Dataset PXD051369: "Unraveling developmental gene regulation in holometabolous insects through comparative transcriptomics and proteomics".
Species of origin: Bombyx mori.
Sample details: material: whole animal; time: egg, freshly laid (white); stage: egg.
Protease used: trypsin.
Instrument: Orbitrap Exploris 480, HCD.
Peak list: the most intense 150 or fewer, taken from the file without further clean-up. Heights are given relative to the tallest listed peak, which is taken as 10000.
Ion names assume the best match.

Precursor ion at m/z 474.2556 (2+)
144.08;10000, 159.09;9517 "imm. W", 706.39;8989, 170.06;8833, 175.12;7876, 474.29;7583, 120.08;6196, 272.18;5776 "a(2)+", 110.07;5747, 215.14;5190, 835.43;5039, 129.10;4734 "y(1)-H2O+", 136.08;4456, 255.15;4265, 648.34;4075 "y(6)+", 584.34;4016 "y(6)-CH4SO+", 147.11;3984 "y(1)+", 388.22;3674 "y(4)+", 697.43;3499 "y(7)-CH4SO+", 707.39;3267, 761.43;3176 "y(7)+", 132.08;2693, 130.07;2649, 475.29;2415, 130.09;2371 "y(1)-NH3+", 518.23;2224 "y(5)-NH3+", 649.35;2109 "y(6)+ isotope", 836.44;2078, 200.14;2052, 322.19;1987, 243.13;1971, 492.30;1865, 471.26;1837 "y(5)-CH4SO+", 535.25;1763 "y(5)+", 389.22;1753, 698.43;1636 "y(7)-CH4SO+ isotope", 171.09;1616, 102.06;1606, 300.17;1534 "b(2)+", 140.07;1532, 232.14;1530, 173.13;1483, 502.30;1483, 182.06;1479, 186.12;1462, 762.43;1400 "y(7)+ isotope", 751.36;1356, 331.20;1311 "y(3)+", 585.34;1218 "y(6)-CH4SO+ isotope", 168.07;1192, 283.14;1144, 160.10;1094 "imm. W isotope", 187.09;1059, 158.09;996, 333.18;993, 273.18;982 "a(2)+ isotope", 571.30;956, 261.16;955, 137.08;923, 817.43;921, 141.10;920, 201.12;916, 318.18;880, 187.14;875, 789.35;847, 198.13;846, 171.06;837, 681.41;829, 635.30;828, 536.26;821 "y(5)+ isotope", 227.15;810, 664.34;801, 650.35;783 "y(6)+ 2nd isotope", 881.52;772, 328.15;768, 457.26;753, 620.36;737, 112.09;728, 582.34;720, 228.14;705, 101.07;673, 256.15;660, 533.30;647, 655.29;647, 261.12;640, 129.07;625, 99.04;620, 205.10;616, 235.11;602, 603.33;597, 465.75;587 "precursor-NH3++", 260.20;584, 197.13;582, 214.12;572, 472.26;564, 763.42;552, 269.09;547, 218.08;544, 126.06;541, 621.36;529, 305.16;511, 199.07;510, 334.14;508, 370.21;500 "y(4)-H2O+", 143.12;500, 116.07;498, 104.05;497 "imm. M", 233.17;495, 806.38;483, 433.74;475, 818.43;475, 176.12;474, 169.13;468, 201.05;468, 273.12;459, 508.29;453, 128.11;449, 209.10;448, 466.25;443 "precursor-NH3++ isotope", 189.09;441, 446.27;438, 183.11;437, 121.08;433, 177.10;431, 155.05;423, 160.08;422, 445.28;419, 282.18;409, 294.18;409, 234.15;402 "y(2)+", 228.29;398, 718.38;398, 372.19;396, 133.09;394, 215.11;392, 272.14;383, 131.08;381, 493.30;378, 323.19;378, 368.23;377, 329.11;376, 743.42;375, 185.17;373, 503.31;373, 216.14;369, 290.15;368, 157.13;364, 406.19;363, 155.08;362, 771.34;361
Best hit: WLLM[Oxidation]GPSK
Confidence in the match: firm, 99%
Other possibilities: none
Modified residues: oxidation on M4 | Mass error: +2.1 ppm | Share of listed intensity explained: 29% | Source protein: Egg-specific protein (693022, Q17219) | Position in protein: 249-256 | Taxon: Bombyx mori | Cleavage: one end was not made by the enzyme | Order taken from the database: none